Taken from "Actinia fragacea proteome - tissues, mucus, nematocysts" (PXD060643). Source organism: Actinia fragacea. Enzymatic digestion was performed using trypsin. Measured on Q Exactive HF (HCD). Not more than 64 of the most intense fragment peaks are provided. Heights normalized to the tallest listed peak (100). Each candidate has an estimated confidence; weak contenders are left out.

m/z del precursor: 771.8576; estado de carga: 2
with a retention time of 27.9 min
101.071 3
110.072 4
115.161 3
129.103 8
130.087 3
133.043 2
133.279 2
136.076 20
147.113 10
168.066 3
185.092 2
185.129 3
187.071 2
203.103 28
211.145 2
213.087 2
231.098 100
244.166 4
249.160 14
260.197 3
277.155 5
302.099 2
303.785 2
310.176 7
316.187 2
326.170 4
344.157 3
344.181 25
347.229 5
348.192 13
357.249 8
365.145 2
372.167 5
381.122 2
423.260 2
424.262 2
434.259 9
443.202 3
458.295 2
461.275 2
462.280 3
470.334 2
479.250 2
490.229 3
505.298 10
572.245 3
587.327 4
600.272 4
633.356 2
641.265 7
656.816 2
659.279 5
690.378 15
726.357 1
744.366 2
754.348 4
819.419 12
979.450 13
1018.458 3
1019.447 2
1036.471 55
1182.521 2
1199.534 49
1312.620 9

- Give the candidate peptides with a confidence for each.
  TEIYGC(+57.02)EGQASSIK (near certain, 99%)

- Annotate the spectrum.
  147.113 y1 | 260.197 y2 | 347.229 y3 | 434.259 y4 | 505.298 y5 | 633.356 y6 | 690.378 y7 | 819.419 y8 | 979.450 y9 | 490.229 y9 2+ | 1036.471 y10 | 1199.534 y11 | 600.272 y11 2+ | 1312.620 y12 | 656.816 y12 2+ | 231.098 b2 | 344.181 b3 | 129.103 y1-H2O | 130.087 y1-NH3 | 1018.458 y10-H2O | 1019.447 y10-NH3 | 213.087 b2-H2O | 326.170 b3-H2O | 203.103 a2 | 316.187 a3 | 187.071 int EG | 249.160 int IY-CO | 277.155 int IY | 344.157 int GQAS | 381.122 int YGC(+57.02) | 101.071 Imm-Q | 133.043 Imm-C(cam) | 136.076 Imm-Y

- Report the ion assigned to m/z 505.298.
  Assignment for m/z 505.298: y5, i.e. the last 5 residues (ASSIK), charge 1+.

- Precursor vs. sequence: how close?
  The calculated m/z comes out at 771.8589, for an error of -1.6 ppm.

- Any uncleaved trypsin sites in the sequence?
  None.